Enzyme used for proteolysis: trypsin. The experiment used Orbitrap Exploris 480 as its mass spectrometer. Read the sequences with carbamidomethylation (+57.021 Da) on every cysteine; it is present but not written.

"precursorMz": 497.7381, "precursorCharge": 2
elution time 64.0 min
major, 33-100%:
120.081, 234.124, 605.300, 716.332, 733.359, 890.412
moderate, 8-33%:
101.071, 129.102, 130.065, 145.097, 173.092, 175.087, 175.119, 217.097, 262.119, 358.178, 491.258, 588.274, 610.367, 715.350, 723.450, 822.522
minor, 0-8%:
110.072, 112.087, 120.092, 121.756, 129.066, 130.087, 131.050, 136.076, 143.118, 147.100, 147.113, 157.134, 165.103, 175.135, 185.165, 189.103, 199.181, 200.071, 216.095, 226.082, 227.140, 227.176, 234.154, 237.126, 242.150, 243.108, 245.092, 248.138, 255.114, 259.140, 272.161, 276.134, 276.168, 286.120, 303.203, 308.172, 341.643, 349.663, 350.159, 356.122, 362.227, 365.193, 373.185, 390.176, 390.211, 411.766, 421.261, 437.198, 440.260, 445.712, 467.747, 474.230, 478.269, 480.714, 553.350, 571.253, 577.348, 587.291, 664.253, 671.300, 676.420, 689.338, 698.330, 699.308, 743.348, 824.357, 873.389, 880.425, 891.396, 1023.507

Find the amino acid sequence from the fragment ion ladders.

The precursor is at m/z 497.7381, its charge is 2+, and its neutral mass is 993.462 Da.

Reading from the C-terminal end, the y series starts at water plus a proton (19.018):
y1 175.119: +156.101 = R
y2 276.168: +101.049 = T
y3 390.211: +114.043 = N
y4 491.258: +101.047 = T
y5 605.300: +114.042 = N
y6 733.359: +128.059 = Q
y7 880.425: +147.066 = F
Final y -> MH+: 114.04 = N

b-ion series, N-terminus onward, starting at 1.007 (a proton):
b2 262.119: +261.112 = possibly F + N
b3 390.176: +128.057 = Q

The match is the peptide NFQNTNTR. Its calculated mass is 993.463 Da.

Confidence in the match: 99%
Annotation: 733.359 -> y6 | 605.300 -> y5 | 234.124 -> a2 | 120.081 -> Imm-F | 716.332 -> y6-NH3 | 491.258 -> y4 | 101.071 -> Imm-Q | 588.274 -> y5-NH3 | 175.119 -> y1 | 262.119 -> b2 | 715.350 -> y6-H2O | 358.178 -> y6-H2O(2+) | 276.168 -> y2 | 245.092 -> b2-NH3 | 390.211 -> y3 | 880.425 -> y7 | 587.291 -> y5-H2O | 276.134 -> int. FQ | 237.126 -> y4-H2O(2+) | 390.176 -> b3 | 474.230 -> y4-NH3 | 112.087 -> Imm-R-NH3 | 243.108 -> int. QN | 248.138 -> int. FQ-CO | 373.185 -> y3-NH3 | 259.140 -> y2-NH3